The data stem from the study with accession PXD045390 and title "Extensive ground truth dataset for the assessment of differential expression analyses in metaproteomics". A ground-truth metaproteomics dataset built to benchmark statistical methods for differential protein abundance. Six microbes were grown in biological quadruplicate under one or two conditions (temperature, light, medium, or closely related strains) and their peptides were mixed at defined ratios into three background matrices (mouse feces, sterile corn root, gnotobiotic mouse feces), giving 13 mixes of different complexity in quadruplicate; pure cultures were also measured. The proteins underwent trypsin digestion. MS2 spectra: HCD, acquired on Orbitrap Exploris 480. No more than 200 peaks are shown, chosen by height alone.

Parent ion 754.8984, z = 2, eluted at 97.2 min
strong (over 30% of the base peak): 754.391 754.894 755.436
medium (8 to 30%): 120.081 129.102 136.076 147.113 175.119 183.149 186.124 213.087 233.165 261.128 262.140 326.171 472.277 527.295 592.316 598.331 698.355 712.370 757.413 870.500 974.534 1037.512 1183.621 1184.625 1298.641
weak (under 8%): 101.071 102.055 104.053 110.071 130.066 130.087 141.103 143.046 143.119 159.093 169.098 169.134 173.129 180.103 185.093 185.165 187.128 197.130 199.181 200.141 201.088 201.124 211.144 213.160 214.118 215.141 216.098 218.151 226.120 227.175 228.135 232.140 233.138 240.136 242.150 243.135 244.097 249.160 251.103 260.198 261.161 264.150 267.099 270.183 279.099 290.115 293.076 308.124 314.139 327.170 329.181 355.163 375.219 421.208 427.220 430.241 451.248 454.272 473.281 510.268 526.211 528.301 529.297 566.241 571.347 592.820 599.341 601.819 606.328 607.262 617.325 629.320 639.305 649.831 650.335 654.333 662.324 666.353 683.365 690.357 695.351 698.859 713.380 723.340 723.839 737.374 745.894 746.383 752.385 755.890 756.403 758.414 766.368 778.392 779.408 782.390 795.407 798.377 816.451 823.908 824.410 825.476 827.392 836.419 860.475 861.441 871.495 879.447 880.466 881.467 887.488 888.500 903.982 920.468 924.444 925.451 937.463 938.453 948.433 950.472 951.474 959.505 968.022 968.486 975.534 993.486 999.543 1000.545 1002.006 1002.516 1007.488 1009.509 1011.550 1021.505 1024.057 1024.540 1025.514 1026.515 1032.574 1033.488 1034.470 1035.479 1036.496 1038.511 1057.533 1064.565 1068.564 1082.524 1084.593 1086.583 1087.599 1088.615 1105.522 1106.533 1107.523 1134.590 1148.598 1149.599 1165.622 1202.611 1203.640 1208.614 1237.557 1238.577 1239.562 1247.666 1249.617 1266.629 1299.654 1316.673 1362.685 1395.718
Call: LPDPSEIGEVPLDK (confidence 99%)
Elemental formula: C67H109N15O24; Bonds covered: 12 of 13; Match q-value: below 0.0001; Organism: Rhizobium johnstonii; Observed mass: 1507.782 Da; Residues whose order the peaks leave open: G8-E9
Explained peaks: y1 147.113 | y2 262.140 | y3 375.219 | y4 472.277 | y5 571.347 | y7 757.413 | y8 870.500 | y9 999.543 | y10 1086.583 | y11 1183.621 | y11^2 592.316 | y12 1298.641 | y12^2 649.831 | y13 1395.718 | y13^2 698.355 | b2 211.144 | b3 326.171 | b6 639.305 | b7 752.385 | b9 938.453 | b10 1037.512 | b12 1247.666 | b13 1362.685 | y1-H2O 129.102 | y1-NH3 130.087 | y4-H2O 454.272 | y6-NH3 683.365 | y10-H2O 1068.564 | y11-H2O 1165.622 | a2 183.149 | precursor-H2O^2 745.894 | precursor-NH3^2 746.383 | precursor^2 754.894 | internal PSEI 427.220 | immonium E 102.055 | y4 isotope 473.281 | y11^2 isotope 592.820 | y12^2 isotope 650.335 | y13^2 isotope 698.859 | y7 isotope 758.414 | y9 isotope 1000.545 | b10 isotope 1038.511 | y11 isotope 1184.625 | y12 isotope 1299.654